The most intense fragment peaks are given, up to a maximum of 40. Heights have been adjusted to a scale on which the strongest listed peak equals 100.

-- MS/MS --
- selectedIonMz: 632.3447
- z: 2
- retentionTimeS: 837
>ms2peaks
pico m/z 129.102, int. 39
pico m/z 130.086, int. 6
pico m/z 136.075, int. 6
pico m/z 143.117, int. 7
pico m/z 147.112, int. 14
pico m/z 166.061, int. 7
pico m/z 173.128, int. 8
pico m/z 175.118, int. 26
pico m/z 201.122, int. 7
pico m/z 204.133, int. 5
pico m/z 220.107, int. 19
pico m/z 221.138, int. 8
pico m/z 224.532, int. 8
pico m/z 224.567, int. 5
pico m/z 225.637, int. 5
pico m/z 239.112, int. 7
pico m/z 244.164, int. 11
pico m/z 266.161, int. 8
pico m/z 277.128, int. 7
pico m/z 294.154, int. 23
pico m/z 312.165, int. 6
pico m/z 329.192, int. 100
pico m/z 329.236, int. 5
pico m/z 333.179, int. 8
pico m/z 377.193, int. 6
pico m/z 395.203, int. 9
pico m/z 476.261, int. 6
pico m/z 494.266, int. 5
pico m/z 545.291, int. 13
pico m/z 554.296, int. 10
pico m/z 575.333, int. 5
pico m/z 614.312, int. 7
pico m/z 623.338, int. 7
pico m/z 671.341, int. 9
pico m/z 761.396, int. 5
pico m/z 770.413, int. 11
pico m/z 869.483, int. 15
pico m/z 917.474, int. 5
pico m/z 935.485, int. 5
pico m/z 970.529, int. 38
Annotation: 329.192: y3 | 129.102: a1 | 970.529: y9 | 175.118: y1 | 294.154: b2 | 869.483: y8 | 545.291: b10²⁺ | 770.413: y7 | 554.296: y10²⁺ | 395.203: b3 | 671.341: y6 | 266.161: a2 | 173.128: internal-TV-CO | 623.338: precursor-H2O²⁺ | 201.122: internal-TV | 239.112: internal-HT | 476.261: b4-H2O | 377.193: b3-H2O | 312.165: y3-NH3 | 494.266: b4 | 935.485: b8 | 575.333: b5-H2O | 917.474: b8-H2O
Candidate: [+57.0215]-VHTVVLNDPGR
Probability: 0.75
Lower-ranked matches: VH[+57.0215]TVVLNDPGR 0.10
The peaks do not settle the modification site.
Source protein: Photosystem II CP47 reaction center protein (psbB, P56777) | Protein's organism: Arabidopsis thaliana | Precursor neutral mass: 1262.675 Da

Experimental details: Organism: Arabidopsis thaliana. Sample conditions: material: anthers; time: flower stage 12-15; extract: immunoprecipitate. The proteins were cleaved with trypsin. Acquired on LTQ with HCD.